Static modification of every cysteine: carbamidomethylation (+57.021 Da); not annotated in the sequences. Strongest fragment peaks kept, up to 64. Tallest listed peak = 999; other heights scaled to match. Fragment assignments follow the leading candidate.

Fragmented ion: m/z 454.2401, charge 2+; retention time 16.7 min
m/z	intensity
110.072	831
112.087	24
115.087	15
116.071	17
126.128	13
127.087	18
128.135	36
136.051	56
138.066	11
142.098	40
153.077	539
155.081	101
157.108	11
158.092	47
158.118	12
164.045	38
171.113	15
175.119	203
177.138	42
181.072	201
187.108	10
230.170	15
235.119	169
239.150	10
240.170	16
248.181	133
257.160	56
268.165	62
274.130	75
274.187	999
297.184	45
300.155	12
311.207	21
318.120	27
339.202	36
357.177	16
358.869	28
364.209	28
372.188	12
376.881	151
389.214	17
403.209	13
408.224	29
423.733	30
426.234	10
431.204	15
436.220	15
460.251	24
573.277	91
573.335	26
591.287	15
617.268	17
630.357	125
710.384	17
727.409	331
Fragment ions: Imm-H 110.072; Imm-R-NH3 112.087; int(PG-CO) 127.087; a1 153.077; int(PG) 155.081; y1-H2O 157.108; y1-NH3 158.092; int(GL) 171.113; y1 175.119; b1 181.072; y2-NH3 257.160; int(PGL) 268.165; y2 274.187; int(LAD) 300.155; int(PGLA) 339.202; int(GLAD) 357.177; y7^2+ 364.209; y3-NH3 372.188; y3 389.214; y4 460.251; y5 573.335; y6 630.357; y7-NH3 710.384; y7 727.409
Rank 1: [+43.0058]-HPGLADVR
Reliability: 99%
PTMs: carbamylation on the N-terminus; Formula: C38H62N14O12; Mass error: -1.7 ppm; Backbone bonds with an ion: 7 of 7; Organism: Homo sapiens

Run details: The sample was sourced from Homo sapiens. The enzyme used for digestion was trypsin. Fragmentation = HCD.